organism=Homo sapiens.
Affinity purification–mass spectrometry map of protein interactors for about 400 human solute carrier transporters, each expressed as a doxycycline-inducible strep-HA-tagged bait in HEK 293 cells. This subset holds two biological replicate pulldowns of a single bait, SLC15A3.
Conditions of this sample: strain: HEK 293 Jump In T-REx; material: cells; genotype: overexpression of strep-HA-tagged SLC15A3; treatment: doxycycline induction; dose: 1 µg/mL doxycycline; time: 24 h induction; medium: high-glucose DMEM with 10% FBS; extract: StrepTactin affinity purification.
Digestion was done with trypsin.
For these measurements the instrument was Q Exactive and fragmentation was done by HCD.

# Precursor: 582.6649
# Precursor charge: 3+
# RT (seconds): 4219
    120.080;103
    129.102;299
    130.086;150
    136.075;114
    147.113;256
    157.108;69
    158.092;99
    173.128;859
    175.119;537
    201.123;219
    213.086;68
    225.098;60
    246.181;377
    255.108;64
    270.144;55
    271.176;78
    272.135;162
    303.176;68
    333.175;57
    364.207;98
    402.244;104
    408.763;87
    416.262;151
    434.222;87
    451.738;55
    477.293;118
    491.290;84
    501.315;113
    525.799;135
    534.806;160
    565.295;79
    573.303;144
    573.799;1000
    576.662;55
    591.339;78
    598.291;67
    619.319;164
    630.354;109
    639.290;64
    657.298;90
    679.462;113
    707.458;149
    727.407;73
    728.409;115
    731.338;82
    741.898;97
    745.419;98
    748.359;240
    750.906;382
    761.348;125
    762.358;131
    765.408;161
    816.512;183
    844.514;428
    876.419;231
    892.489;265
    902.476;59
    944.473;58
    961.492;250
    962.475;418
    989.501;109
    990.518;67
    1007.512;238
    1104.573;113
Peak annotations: y1 (147.11) | y2 (246.18) | y5 (565.30) | y7 (765.41) | y8 (902.48) | y8^2 (451.74) | b7 (707.46) | b8 (844.51) | b9^2 (491.29) | b10^2 (534.81) | b14^2 (750.91) | y1-H2O (129.10) | y1-NH3 (130.09) | b10-H2O^2 (525.80) | b14-H2O^2 (741.90) | a7 (679.46) | precursor-H2O^3 (576.66) | Imm-F (120.08)
Best candidate: LGLRPGIHHSLFGDVK
Reliability: very likely
Lower-ranked matches: -
Mods: none
Elemental formula: C80H128N24O20
Calculated mass: 1744.9737 Da
Intensity explained: 29%
Protein: Melanoma-associated antigen D2 (MAGED2, Q9UNF1)
Order taken from the database: L1-I7, F12-D14